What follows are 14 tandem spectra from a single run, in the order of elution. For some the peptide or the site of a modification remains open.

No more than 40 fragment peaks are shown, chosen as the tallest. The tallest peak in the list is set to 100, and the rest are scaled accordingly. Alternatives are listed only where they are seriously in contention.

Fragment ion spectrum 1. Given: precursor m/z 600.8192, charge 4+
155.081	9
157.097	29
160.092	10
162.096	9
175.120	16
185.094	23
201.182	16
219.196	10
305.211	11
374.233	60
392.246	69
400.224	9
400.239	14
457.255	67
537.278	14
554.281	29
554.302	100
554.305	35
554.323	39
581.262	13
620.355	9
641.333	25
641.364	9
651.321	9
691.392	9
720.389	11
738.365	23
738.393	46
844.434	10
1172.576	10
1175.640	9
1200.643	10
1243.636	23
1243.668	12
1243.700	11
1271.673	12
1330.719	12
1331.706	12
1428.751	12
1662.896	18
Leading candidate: [iTRAQ8plex]-SPPEEQPRPPTAAPSPGGPAR (99%)
Chemical formula: C97[13C]7H166N31[15N]O33 | Error: -1.0 ppm | Precursor neutral mass: 2399.248 Da
Peak labels: 155.081: int. PG, 157.097: int. PS-CO, 175.120: y1, 185.094: int. PS, 305.211: intact tag, 392.246: b1, 400.224: y4, 457.255: y5, 537.278: y6-NH3, 554.305: y6, 581.262: int. PPEEQ, 620.355: int. PRPPTA, 641.333: y7, 720.389: y8-H2O, 738.393: y8, 844.434: b5, 1175.640: y13, 1200.643: precursor^2, 1331.706: y14, 1428.751: y15, 1662.896: b13

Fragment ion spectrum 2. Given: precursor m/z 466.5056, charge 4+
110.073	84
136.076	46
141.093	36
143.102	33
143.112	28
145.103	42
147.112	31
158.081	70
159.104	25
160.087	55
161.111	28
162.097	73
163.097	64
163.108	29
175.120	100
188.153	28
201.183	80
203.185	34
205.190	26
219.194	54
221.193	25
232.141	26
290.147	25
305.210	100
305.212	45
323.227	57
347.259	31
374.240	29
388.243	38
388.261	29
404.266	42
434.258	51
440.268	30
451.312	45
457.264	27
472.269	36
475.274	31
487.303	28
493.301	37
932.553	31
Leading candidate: [iTRAQ8plex]-TSFGSLK[iTRAQ8plex]DEDR (90%)
Chemical formula: C66[13C]14H131N21[15N]2O27 | Error: -3.3 ppm | Precursor neutral mass: 1861.993 Da
Peak labels: 175.120: y1, 290.147: y2, 305.212: intact tag, 475.274: b2-H2O, 493.301: b2

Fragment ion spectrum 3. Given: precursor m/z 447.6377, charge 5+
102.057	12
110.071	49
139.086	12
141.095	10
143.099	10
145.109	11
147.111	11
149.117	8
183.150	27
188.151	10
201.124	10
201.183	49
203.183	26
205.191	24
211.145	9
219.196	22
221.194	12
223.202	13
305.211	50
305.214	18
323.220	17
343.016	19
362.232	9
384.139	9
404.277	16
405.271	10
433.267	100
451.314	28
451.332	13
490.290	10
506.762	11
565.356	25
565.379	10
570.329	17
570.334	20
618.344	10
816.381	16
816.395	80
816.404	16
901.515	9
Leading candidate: [iTRAQ8plex]-QHMDITGEENPLNK[iTRAQ8plex] (90%)
Chemical formula: C81[13C]14H156N26[15N]2O31S | Error: -4.5 ppm | Precursor neutral mass: 2233.152 Da
Peak labels: 110.071: Imm-H, 305.211: intact tag, 405.271: a1, 433.267: b1, 451.314: y1, 506.762: b6-H2O^2, 565.356: y2, 570.329: b2, 816.395: b4

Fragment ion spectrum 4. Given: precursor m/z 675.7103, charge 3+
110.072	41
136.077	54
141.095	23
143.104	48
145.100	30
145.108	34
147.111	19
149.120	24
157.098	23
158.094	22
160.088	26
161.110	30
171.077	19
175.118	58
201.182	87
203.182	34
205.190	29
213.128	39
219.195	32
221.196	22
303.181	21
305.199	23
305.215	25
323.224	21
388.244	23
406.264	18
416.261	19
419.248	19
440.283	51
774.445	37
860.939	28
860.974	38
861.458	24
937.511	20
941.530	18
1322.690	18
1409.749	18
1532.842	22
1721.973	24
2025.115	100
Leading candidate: [iTRAQ8plex]-TSQYRLRFHLPM[Oxidation]R (85%) / another sequence or form (15%)
Chemical formula: C83[13C]7H145N28[15N]O22S | Error: +2.3 ppm | Precursor neutral mass: 2024.109 Da
Peak labels: 110.072: Imm-H, 136.077: Imm-Y, 158.094: y1-NH3, 175.118: y1, 305.215: intact tag, 406.264: b1, 1532.842: y11, 2025.115: precursor

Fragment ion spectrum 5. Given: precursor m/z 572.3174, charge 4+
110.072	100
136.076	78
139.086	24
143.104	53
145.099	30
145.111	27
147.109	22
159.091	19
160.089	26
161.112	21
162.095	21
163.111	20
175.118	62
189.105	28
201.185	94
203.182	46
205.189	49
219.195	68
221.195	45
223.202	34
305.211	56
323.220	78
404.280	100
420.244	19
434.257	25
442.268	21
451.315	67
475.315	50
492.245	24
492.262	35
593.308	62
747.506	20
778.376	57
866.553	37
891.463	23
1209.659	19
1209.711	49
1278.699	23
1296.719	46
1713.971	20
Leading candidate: [iTRAQ8plex]-K[iTRAQ8plex]EIDDSVLGQTGPYR (98%)
Chemical formula: C86[13C]14H164N26[15N]2O32 | Error: -3.1 ppm | Precursor neutral mass: 2285.240 Da
Peak labels: 136.076: Imm-Y, 175.118: y1, 305.211: intact tag, 492.262: y4, 593.308: y5, 778.376: y7, 866.553: b2, 891.463: y8, 1209.711: b5, 1278.699: b6-H2O, 1296.719: b6

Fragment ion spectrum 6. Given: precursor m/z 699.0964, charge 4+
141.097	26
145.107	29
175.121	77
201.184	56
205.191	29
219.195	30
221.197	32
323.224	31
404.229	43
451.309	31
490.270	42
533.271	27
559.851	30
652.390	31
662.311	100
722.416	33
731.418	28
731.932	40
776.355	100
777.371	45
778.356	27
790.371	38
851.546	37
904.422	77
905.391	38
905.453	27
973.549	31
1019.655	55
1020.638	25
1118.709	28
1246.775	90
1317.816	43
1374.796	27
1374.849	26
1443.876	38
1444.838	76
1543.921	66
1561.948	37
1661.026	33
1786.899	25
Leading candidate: [iTRAQ8plex]-SLFPSHPHSAYEQAFQGDESVR (90%)
Chemical formula: C117[13C]7H181N34[15N]O39 | Error: +3.7 ppm | Precursor neutral mass: 2792.356 Da
Peak labels: 175.121: y1, 490.270: y4, 652.390: b3, 662.311: y6, 790.371: y7, 973.549: b6

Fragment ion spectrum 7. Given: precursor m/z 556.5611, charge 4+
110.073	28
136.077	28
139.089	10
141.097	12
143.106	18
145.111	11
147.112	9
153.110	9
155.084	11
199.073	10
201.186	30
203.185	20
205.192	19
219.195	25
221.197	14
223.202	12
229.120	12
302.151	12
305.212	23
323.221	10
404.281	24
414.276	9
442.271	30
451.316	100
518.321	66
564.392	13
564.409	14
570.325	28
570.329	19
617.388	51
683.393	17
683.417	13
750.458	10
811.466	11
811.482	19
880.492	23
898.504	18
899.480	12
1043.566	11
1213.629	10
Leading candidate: [iTRAQ8plex]-VNVVAPGFVHTDMTK[iTRAQ8plex] (90%)
Chemical formula: C86[13C]14H163N25[15N]2O27S | Error: -8.5 ppm | Precursor neutral mass: 2222.215 Da
Peak labels: 110.073: Imm-H, 302.151: int. PGF, 305.212: intact tag, 404.281: b1, 451.316: y1, 518.321: b2, 617.388: b3, 899.480: y5

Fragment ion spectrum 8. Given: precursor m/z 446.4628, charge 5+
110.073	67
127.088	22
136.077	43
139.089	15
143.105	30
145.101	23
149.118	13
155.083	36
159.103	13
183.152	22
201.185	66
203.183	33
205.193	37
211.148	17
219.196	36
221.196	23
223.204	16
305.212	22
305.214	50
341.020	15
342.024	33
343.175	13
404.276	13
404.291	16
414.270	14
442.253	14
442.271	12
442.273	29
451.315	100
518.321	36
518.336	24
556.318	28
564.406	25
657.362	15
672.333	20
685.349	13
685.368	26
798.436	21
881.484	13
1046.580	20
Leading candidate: [iTRAQ8plex]-HNELTGDNVGPLILK[iTRAQ8plex] (90%)
Chemical formula: C85[13C]14H166N26[15N]2O29 | Error: -0.4 ppm | Precursor neutral mass: 2227.278 Da
Peak labels: 110.073: Imm-H, 305.212: intact tag, 414.270: a1, 442.271: b1, 451.315: y1, 556.318: b2, 564.406: y2, 657.362: a3, 685.349: b3, 798.436: b4, 881.484: b5-H2O

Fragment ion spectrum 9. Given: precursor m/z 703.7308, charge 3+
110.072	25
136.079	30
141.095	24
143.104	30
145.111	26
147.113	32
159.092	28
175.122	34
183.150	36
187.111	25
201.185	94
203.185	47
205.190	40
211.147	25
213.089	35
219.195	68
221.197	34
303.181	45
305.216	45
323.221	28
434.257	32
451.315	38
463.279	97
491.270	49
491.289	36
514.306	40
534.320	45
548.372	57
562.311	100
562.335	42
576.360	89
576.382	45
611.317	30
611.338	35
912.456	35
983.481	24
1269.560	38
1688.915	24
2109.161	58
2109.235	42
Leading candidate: [iTRAQ8plex]-FK[iTRAQ8plex]LEAPDADELPR (90%)
Chemical formula: C81[13C]14H153N23[15N]2O28 | Error: -1.0 ppm | Precursor neutral mass: 2108.171 Da
Peak labels: 175.122: y1, 514.306: y4, 611.317: y5-H2O, 912.456: y8, 983.481: y9

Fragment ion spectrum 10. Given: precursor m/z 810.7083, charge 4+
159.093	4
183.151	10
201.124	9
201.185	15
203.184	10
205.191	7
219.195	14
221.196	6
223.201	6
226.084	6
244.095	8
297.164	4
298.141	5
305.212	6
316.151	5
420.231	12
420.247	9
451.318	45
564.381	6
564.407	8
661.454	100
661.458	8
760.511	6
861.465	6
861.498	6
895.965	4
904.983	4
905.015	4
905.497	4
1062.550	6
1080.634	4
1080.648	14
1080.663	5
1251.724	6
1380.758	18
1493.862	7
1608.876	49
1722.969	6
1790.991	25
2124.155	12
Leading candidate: [iTRAQ8plex]-DK[iTRAQ8plex]LDGNELDLSLSDLNEVPIK[iTRAQ8plex] (99%)
Chemical formula: C121[13C]21H239N34[15N]3O47 | Error: -0.7 ppm | Precursor neutral mass: 3238.804 Da
Peak labels: 201.124: int. LS, 226.084: int. NE-H2O, 244.095: int. NE, 298.141: int. DLS-H2O, 305.212: intact tag, 316.151: int. DLS, 420.247: b1, 451.318: y1, 564.407: y2, 661.454: y3, 760.511: y4, 861.465: b10^2, 904.983: b11^2, 1062.550: b14^2, 1080.648: b4, 1251.724: b6, 1380.758: b7, 1493.862: b8, 1608.876: b9, 1790.991: b11-H2O, 2124.155: b14

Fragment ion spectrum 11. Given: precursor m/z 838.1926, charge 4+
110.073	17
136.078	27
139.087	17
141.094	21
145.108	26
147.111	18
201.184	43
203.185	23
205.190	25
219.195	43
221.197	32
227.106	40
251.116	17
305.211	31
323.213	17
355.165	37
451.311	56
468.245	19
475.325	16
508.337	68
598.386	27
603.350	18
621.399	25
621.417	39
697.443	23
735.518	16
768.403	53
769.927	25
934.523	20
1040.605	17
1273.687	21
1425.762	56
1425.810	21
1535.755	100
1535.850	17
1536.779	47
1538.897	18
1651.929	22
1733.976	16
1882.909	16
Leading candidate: [iTRAQ8plex]-K[iTRAQ8plex]YEEDFDPYSMFTPEQIIGK[iTRAQ8plex] (90%)
Chemical formula: C133[13C]21H233N32[15N]3O45S | Error: +1.7 ppm | Precursor neutral mass: 3348.741 Da
Peak labels: 136.078: Imm-Y, 305.211: intact tag, 451.311: y1, 508.337: y2, 621.417: y3, 768.403: b7^2, 1273.687: b5, 1535.755: b7, 1882.909: b10

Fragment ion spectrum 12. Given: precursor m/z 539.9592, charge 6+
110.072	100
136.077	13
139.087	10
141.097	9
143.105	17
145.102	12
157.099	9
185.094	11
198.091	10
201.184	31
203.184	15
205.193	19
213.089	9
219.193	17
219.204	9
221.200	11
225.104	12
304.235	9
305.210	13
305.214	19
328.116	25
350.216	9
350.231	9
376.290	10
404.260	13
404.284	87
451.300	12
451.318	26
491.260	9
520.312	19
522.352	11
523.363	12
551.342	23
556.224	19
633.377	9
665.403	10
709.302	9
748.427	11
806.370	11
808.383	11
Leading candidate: [iTRAQ8plex]-VFNTTPDDLDLHVIYDVSHNIAK[iTRAQ8plex] (60%) / another sequence or form (40%)
Precursor neutral mass: 3233.712 Da
Peak labels: 110.072: Imm-H, 136.077: Imm-Y, 185.094: int. PD-CO, 213.089: int. PD, 305.214: intact tag, 328.116: int. PDD, 350.216: int. LHV, 376.290: a1, 404.284: b1, 451.318: y1, 522.352: y2, 523.363: a2, 551.342: b2, 556.224: int. PDDLD, 665.403: b3, 748.427: b4-H2O

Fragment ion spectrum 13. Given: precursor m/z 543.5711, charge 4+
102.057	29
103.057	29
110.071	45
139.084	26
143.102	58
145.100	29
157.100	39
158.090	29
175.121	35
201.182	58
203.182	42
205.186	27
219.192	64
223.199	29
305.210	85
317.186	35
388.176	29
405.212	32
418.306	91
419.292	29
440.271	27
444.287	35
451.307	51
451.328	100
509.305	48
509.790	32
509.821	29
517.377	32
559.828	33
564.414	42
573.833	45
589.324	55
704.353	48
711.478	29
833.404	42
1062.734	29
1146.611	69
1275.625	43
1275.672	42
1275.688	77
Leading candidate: [iTRAQ8plex]-LVLK[iTRAQ8plex]EFEDALTER (99%)
Chemical formula: C84[13C]14H163N23[15N]2O29 | Error: +4.3 ppm | Precursor neutral mass: 2170.255 Da
Peak labels: 158.090: y1-NH3, 175.121: y1, 305.210: intact tag, 388.176: y3-NH3, 405.212: y3, 589.324: y5, 704.353: y6, 833.404: y7, 1062.734: b4

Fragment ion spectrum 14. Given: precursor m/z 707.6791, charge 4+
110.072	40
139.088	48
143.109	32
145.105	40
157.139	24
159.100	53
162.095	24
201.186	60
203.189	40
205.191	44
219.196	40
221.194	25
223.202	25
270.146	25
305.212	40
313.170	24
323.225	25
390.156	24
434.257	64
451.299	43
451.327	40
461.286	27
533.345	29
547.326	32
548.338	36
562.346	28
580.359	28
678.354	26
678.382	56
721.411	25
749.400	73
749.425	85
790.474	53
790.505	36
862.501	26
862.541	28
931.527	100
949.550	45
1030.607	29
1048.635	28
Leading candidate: [iTRAQ8plex]-EIMALSVTETLIK[iTRAQ8plex]PLEK[iTRAQ8plex] (99%)
Chemical formula: C107[13C]21H223N28[15N]3O36S | Error: -1.2 ppm | Precursor neutral mass: 2826.687 Da
Peak labels: 305.212: intact tag, 434.257: b1, 451.327: y1, 562.346: y2-H2O, 580.359: y2, 678.382: b3, 749.425: b4, 790.505: y4, 862.501: b5, 931.527: b6-H2O, 949.550: b6, 1030.607: b7-H2O

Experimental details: Organism(s): Felis catus. Sample conditions: time: 7 days post-infection. Protease used: trypsin. The instrument used was TripleTOF 5600.